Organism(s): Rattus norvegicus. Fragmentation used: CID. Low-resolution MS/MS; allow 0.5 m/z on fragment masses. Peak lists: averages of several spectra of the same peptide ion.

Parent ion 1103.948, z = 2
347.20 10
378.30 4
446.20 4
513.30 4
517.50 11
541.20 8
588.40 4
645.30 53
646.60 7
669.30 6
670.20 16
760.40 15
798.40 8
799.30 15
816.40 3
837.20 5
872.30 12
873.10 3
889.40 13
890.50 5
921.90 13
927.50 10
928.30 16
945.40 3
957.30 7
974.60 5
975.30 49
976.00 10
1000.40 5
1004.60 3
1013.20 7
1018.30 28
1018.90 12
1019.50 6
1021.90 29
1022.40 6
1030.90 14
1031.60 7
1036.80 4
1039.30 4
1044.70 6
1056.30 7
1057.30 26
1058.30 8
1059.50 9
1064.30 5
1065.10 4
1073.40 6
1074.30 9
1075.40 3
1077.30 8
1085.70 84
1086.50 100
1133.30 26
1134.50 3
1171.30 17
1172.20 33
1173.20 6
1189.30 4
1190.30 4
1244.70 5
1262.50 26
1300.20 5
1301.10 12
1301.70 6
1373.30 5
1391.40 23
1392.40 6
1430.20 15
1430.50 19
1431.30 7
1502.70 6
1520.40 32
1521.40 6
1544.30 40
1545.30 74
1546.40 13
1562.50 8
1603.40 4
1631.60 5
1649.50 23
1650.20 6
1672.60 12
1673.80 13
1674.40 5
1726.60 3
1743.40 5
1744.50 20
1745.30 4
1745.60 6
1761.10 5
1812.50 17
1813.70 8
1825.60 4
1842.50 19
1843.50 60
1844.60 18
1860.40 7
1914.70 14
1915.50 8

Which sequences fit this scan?
QEHYEEEEDEEDGAAVAEK
Assignment confidence: high

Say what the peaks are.
- 347.20: y3
- 446.20: y4
- 645.30: y7
- 760.40: y8
- 889.40: y9
- 1018.30: y10
- 1133.30: y11
- 1262.50: y12
- 1391.40: y13
- 1520.40: y14
- 1649.50: y15
- 1812.50: y16
- 975.30: y17(2+)
- 945.40: b7
- 1074.30: b8
- 1189.30: b9
- 1562.50: b12
- 1860.40: b16
- 1000.40: y10-18
- 1373.30: y13-18
- 1631.60: y15-18
- 541.20: b4-17
- 669.30: b5-18
- 670.20: b5-17
- 799.30: b6-17
- 928.30: b7-17
- 1056.30: b8-18
- 1057.30: b8-17
- 1171.30: b9-18
- 1172.20: b9-17
- 1300.20: b10-18
- 1430.20: b11-17
- 1544.30: b12-18
- 1545.30: b12-17
- 1672.60: b14-18
- 1743.40: b15-18
- 1744.50: b15-17
- 1842.50: b16-18
- 1843.50: b16-17
- 1914.70: b17-17
- 872.30: y9-17 or b15-18(2+)
- 1030.90: b18(2+) or y18-18(2+)
- 890.50: y9+i
- 1058.30: b8-17+i
- 1075.40: b8+i
- 1134.50: y11+i
- 1173.20: b9-17+i
- 1392.40: y13+i
- 1521.40: y14+i
- 1546.40: b12-17+i
- 1745.30: b15-17+i
- 1813.70: y16+i
- 1844.60: b16-17+i
- 1915.50: b17-17+i